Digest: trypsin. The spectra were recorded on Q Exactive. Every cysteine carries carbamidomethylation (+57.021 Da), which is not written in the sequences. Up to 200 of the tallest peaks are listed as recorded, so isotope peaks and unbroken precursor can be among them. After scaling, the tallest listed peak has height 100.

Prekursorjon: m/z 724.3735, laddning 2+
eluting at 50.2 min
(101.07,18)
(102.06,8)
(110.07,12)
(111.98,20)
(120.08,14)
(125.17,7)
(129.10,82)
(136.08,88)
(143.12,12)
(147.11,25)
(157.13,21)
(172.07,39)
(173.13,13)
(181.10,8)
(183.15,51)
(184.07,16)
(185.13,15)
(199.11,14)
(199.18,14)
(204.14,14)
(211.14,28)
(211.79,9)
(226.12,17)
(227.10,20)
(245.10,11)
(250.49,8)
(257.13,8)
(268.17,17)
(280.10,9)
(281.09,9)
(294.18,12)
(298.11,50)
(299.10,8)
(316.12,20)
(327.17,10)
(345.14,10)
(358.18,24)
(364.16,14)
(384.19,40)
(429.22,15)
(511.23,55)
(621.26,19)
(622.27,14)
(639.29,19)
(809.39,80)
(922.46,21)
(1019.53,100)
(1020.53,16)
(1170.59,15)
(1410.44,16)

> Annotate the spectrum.
ion	m/z
y1 +K	147.11
y2 +G	204.14
y3 +C	364.16
y4 +F	511.23
y5 +Q	639.29
y7 +GI	809.39
y9 +PI	1019.53
b2 +NG	172.07
b4 +SG	316.12
y1-H2O	129.10
b4-H2O	298.11
b4-NH3	299.10
int. GLP	268.17
imm. Q	101.07
imm. F	120.08
y9 isotope	1020.53

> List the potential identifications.
NGSGLPIGIQFCGK
Est. probability: 99%